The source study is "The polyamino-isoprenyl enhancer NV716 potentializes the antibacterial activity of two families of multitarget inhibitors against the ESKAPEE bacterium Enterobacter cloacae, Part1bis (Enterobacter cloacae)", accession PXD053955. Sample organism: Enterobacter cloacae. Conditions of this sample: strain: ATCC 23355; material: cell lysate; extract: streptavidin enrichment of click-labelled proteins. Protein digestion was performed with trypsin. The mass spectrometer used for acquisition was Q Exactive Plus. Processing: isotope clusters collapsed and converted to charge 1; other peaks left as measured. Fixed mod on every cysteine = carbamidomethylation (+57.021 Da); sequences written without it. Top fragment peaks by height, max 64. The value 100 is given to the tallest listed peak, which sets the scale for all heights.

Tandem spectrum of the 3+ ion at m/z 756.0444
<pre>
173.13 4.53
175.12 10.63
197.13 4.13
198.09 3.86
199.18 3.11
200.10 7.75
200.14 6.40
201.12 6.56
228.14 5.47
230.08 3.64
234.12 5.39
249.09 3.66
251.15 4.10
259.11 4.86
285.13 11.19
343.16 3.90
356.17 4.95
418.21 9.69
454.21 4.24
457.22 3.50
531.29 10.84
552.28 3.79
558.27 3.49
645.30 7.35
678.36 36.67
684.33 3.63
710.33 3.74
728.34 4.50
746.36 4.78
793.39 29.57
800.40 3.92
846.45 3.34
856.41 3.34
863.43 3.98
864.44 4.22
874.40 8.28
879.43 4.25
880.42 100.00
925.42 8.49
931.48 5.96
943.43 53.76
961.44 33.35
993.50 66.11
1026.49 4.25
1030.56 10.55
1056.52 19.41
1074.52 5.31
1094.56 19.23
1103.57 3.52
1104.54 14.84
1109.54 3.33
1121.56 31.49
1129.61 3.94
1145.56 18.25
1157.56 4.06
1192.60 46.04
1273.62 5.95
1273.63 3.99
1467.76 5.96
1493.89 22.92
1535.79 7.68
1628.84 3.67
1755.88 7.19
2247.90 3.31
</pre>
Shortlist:
- FHATTSTQSLAQLSDFLNER (0.99)
Mods: none; Intensity explained: 76%; Bond coverage: 17 of 19; Protein's organism: Enterobacter cloacae; Precursor neutral mass: 2265.111 Da
Peaks accounted for:
880.42 y(7)
993.50 y(8)
943.43 b(9)-18
1192.60 y(10)
678.36 y(5)
961.44 b(9)
1121.56 y(9)
793.39 y(6)
1056.52 b(10)-18
1145.56 b(11)
1104.54 y(9)-17
285.13 b(2)
531.29 y(4)
175.12 y(1)
418.21 y(3)
874.40 b(8)
200.10 internal-AQ
645.30 b(6)
201.12 internal-SL
200.14 internal-LN-28
1273.62 b(12)
228.14 internal-LN
1074.52 b(10)
356.17 b(3)
746.36 b(7)
173.13 internal-SL-28
728.34 b(7)-18
552.28 y(9)-18^2
1103.57 y(9)-18
457.22 b(4)
558.27 b(5)
856.41 b(8)-18